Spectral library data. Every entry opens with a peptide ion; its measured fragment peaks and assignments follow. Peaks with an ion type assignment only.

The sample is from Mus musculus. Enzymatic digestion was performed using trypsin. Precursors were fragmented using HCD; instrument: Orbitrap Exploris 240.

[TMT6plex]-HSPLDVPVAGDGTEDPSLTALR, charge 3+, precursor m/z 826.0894
169.131 24.2 <int(VP-28)>
175.116 8.6 <y1>
185.089 2.4 <int(SP)>
197.125 14.2 <int(VP)>
230.166 7.1 <tag ion>
268.161 6.3 <int(PVA)>
271.173 1.7 <y2-17>
325.182 1.8 <int(PVAG)>
326.166 4.7 <int(PLD)>
332.698 3.3 <b4^2>
339.229 2.0 <a1>
359.235 2.7 <y3>
367.224 10.1 <b1>
379.226 1.9 <y7^2>
381.206 10.8 <b5-18^2>
390.211 41.3 <b5^2>
399.217 1.6 <int(PSLT)>
413.196 1.8 <int(SPLD)>
426.263 1.8 <a2>
430.739 3.5 <b6-18^2>
436.244 2.7 <b2-18>
439.744 8.3 <b6^2>
440.207 4.1 <int(PVAGD)>
454.254 23.0 <b2>
460.281 3.9 <y4>
470.254 1.7 <int(PSLTA)>
488.270 9.4 <b7^2>
573.363 2.4 <y5>
636.392 2.2 <a4>
660.393 3.6 <y6>
664.388 5.6 <b4>
739.433 4.8 <y7-18>
740.417 4.2 <y7-17>
757.443 100.0 <y7>
761.402 4.2 <b5-18>
779.412 84.0 <b5>
850.484 6.3 <a6>
860.469 2.8 <b6-18>
872.468 7.5 <y8>
878.479 31.1 <b6>
975.531 1.9 <b7>
1001.509 6.0 <y9>
1046.602 1.8 <a8>
1074.596 2.0 <b8>
1102.556 2.7 <y10>
1159.575 11.6 <y11>
1274.602 2.6 <y12>
1331.621 9.7 <y13>
1384.640 2.0 <y14-18>
1402.657 8.8 <y14>
1501.724 2.2 <y15>
1598.778 2.3 <y16>
Estimated probability: 99%